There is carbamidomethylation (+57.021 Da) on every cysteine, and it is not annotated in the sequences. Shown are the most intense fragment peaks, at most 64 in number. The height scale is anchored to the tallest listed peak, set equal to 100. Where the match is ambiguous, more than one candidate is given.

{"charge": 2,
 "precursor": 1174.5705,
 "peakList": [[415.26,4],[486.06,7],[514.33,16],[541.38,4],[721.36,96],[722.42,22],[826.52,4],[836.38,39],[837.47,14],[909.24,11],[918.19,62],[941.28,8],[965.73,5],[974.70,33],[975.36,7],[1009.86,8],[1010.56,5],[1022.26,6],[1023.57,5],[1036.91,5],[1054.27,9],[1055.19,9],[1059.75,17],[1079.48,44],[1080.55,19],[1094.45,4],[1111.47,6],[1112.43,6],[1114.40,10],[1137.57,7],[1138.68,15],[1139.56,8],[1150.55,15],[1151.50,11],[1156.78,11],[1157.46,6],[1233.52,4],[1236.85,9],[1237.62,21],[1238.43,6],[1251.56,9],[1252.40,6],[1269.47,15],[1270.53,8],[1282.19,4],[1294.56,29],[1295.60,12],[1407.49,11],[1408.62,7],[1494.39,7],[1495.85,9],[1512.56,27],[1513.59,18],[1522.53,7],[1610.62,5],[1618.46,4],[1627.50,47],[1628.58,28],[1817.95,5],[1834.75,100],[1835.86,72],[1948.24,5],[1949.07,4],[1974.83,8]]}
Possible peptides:
#1 VMVALPNTDLGSAGWDPSYAQR [high, 99%]
Modified residues: none | Chemical formula: C103H158N28O33S | Calculated mass: 2347.1267 Da | Precursor mass error: -0.1 ppm | Explained intensity: 85% | Bond coverage: 14 of 21 | Source protein: Beta-1,3-glucanase (OJ1058_A12.142, B9FXP4) | Location: 78-99 | Organism: Oryza sativa | Neutral mass: 2347.126 Da
Ion assignments:
| m/z | ion |
|---|---|
| 721.36 | y6 |
| 836.38 | y7 |
| 1022.26 | y8 |
| 1079.48 | y9 |
| 1150.55 | y10 |
| 1237.62 | y11 |
| 1294.56 | y12 |
| 1407.49 | y13 |
| 1522.53 | y14 |
| 1834.75 | y17 |
| 918.19 | y17 2+ |
| 974.70 | y18 2+ |
| 1009.86 | y19 2+ |
| 1059.75 | y20 2+ |
| 514.33 | b5 |
| 826.52 | b8 |
| 941.28 | b9 |
| 1054.27 | b10 |
| 1111.47 | b11 |
| 1269.47 | b13 |
| 1512.56 | b15 |
| 1627.50 | b16 |
| 1974.83 | b19 |
| 1817.95 | y17-NH3 |
| 1094.45 | b11-NH3 |
| 1251.56 | b13-H2O |
| 1495.85 | b15-NH3 |
| 1610.62 | b16-NH3 |
| 722.42 | y6 M+1 |
| 837.47 | y7 M+1 |
| 1080.55 | y9 M+1 |
| 1151.50 | y10 M+1 |
| 1238.43 | y11 M+1 |
| 1252.40 | b13-H2O M+1 |
| 1270.53 | b13 M+1 |
| 1295.60 | y12 M+1 |
| 1408.62 | y13 M+1 |
| 1513.59 | b15 M+1 |
| 1628.58 | b16 M+1 |
| 1835.86 | y17 M+1 |

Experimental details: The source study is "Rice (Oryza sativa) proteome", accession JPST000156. Organism: Oryza sativa. The proteins had been digested by trypsin. Data acquired on LTQ Orbitrap. Fragment tolerance: 0.5 m/z.